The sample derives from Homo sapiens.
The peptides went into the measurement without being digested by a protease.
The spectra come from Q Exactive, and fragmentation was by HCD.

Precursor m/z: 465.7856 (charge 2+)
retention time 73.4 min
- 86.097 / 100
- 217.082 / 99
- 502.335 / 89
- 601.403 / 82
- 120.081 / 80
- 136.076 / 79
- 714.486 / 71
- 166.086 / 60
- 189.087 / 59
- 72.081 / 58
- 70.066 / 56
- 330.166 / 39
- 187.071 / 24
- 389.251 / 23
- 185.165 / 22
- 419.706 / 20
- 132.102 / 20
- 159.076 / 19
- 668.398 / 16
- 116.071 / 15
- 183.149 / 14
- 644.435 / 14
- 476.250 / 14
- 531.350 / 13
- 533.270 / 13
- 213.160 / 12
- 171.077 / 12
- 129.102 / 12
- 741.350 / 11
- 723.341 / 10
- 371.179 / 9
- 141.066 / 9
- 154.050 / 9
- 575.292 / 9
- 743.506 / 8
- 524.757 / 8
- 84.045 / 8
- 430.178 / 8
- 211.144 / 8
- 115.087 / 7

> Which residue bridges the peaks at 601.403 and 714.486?
The match is leucine or isoleucine (L/I): gap 113.083, residue mass 113.084.

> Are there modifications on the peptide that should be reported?
Modifications to report: none.

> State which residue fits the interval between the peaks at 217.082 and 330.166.
The spacing comes out at 113.084. That corresponds to leucine or isoleucine (L/I), residue mass 113.084.

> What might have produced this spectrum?
SELVLTRL
Probability correct: 99%
Other contenders: -

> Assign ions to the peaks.
mz,ion
72.081,Imm-V
84.045,Imm-E-H2O
86.097,Imm-L/I
132.102,y1
185.165,int(LV-CO)
189.087,a2
213.160,int(LV)
217.082,b2
330.166,b3
389.251,y3
502.335,y4
601.403,y5
714.486,y6